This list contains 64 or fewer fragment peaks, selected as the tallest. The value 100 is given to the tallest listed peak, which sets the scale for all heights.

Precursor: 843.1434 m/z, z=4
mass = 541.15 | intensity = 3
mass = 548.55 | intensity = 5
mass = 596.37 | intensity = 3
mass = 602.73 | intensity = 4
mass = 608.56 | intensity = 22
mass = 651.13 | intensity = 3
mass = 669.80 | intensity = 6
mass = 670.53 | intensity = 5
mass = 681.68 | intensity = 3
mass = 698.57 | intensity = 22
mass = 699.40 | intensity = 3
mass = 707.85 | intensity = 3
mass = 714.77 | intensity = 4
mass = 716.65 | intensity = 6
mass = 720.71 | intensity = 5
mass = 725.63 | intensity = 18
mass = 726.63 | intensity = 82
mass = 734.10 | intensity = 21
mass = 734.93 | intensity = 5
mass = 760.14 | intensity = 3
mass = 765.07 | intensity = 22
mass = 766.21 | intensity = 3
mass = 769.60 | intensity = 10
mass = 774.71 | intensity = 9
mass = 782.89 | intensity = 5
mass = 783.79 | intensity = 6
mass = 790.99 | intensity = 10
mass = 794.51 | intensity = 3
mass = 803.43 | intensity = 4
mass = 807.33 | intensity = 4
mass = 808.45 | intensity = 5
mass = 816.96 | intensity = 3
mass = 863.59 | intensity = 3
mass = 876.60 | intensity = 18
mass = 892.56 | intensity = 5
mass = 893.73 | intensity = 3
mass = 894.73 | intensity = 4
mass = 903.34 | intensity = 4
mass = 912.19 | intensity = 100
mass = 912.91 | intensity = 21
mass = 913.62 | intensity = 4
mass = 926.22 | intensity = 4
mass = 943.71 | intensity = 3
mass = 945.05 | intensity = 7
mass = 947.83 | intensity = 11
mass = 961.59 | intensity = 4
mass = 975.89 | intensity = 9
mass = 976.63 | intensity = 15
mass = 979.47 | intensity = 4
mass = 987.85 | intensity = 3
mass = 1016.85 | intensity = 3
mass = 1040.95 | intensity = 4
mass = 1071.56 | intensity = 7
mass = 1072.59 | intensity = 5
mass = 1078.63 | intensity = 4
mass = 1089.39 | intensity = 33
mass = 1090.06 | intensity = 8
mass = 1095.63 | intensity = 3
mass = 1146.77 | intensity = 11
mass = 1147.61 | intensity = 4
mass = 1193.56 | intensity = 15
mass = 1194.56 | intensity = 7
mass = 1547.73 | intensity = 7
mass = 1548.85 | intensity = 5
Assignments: 1071.56 -> y10, 698.57 -> y14++, 734.10 -> y15++ +A, 769.60 -> y16++ +A, 863.59 -> y18++ +ST, 912.19 -> y19++ +P, 608.56 -> y19+++, 947.83 -> y20++ +A, 975.89 -> y21++ +G, 1089.39 -> y23++ +PE, 726.63 -> y23+++, 1146.77 -> y24++ +D, 765.07 -> y24+++, 892.56 -> b8, 979.47 -> b9 +S, 1078.63 -> b10 +V, 1193.56 -> b11 +D, 1547.73 -> b15, 774.71 -> b15++, 794.51 -> b8-H3PO4, 1095.63 -> b11-H3PO4, 548.55 -> b11-H3PO4++, 725.63 -> b15-H3PO4++, 893.73 -> b8 13C, 1072.59 -> y10 13C, 1194.56 -> b11 13C, 1548.85 -> b15 13C
Interpretation: SLEKGPS[Phospho]LSVDPEGAPSTAAGPGLPHGEGSTAC[Carbamidomethyl]R
Assignment confidence: possible, 40%
Lower-ranked matches: SLEKGPSLS[Phospho]VDPEGAPSTAAGPGLPHGEGSTAC[Carbamidomethyl]R (unlikely, 30%); S[Phospho]LEKGPSLSVDPEGAPSTAAGPGLPHGEGSTAC[Carbamidomethyl]R (unlikely, 20%)

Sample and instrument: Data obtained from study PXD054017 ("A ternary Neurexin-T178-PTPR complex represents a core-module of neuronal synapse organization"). The study covers Mus musculus and Rattus norvegicus. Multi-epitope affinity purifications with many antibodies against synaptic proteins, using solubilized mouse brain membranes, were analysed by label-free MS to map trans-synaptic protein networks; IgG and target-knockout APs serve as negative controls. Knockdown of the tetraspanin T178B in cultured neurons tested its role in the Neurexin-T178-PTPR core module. Conditions of this sample: material: brain membrane fraction; treatment: affinity purification with anti-CAC1E; method: Orbitrap Elite, CID top10. Proteins were cut into peptides with trypsin. Fragmentation used: CID. Expect fragment mass errors of up to 0.5 m/z.